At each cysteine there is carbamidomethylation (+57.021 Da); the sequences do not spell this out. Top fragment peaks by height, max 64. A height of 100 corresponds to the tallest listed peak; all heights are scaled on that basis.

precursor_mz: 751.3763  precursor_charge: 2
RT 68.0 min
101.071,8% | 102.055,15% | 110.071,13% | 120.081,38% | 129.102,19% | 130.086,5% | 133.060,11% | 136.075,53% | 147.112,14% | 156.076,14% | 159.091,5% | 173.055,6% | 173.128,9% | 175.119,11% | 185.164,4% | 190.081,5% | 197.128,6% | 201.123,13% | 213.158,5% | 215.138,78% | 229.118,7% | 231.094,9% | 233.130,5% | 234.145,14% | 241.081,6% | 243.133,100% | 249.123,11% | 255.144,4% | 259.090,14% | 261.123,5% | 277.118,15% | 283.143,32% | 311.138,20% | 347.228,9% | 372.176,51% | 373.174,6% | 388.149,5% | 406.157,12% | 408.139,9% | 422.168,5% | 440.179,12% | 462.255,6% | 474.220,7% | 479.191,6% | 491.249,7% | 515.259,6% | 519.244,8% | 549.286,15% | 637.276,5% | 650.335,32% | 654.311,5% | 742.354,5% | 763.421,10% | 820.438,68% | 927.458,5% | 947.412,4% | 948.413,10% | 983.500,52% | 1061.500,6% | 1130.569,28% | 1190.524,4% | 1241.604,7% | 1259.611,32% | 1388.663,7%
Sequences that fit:
- IEEFYGLTSDISK [confident]
PTMs: none; Molecular formula: C68H104N14O24; Theoretical neutral mass: 1500.7348 Da; Mass error: +2.2 ppm; Measured neutral mass: 1500.738 Da; Peptide ends: one end was not made by the enzyme; Residues the ladder does not order: none
Peak annotations: 147.112 -> y1, 234.145 -> y2, 347.228 -> y3, 462.255 -> y4, 549.286 -> y5, 650.335 -> y6, 763.421 -> y7, 820.438 -> y8, 983.500 -> y9, 1130.569 -> y10, 1259.611 -> y11, 1388.663 -> y12, 243.133 -> b2, 372.176 -> b3, 519.244 -> b4, 129.102 -> y1-H2O, 130.086 -> y1-NH3, 1241.604 -> y11-H2O, 215.138 -> a2, 491.249 -> a4, 173.128 -> int IS-CO, 201.123 -> int IS, 229.118 -> int DI, 241.081 -> int EE-H2O, 249.123 -> int EF-CO, 259.090 -> int EE, 277.118 -> int EF, 283.143 -> int FY-CO, 311.138 -> int FY, 388.149 -> int EEF-H2O, 406.157 -> int EEF, 422.168 -> int EFY-H2O, 440.179 -> int EFY, 102.055 -> imm. E, 120.081 -> imm. F, 136.075 -> imm. Y

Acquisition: The sample was taken from Homo sapiens. Sample conditions: material: cells; treatment: bait: FLAG-S-USP46; extract: tandem affinity purification (anti-FLAG then S-protein). Proteins were subjected to digestion with trypsin. Spectra were recorded on Q Exactive using HCD fragmentation.